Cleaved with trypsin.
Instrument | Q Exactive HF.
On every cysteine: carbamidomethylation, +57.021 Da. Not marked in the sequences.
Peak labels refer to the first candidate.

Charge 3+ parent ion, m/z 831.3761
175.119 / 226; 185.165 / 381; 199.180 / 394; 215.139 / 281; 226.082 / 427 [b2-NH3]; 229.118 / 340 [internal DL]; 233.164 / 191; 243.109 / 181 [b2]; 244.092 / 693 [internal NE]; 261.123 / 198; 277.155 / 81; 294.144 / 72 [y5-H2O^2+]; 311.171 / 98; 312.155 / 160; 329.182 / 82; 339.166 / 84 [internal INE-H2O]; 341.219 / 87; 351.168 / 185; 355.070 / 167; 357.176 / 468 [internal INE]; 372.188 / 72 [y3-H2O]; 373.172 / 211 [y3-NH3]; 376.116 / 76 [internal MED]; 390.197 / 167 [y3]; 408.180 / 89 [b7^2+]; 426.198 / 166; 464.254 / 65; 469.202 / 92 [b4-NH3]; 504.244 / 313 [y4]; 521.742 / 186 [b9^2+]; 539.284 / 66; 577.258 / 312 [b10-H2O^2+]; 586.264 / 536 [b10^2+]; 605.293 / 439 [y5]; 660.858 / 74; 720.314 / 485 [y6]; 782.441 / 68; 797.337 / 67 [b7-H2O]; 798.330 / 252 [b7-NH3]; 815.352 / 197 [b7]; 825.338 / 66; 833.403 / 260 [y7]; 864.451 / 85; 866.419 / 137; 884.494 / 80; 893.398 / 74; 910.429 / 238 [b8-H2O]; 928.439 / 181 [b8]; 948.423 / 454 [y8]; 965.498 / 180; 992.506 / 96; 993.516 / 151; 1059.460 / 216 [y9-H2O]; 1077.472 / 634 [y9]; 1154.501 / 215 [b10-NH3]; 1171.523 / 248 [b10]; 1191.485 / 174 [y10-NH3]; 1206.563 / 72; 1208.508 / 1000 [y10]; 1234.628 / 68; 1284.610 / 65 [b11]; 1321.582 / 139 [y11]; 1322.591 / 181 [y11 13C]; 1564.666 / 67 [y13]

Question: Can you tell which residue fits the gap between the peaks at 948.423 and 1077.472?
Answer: Observed 129.049, residue mass 129.043, matched to glutamate (E).

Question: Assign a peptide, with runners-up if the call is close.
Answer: {"QNKDEEAINEIMEDLDTNQDK": "almost certain, 99%"}

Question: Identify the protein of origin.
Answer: Protein S100-A9 (A0A8C2R3X8), residues 52 to 72; it is shared, with other genes numbering 1.

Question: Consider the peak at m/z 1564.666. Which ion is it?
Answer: That's y13 at m/z 1564.666, in other words the last 13 residues (NEIMEDLDTNQDK), charge 1+.

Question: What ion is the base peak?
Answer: The m/z 1208.508 peak is y10, meaning the last 10 residues (MEDLDTNQDK), charge 1+.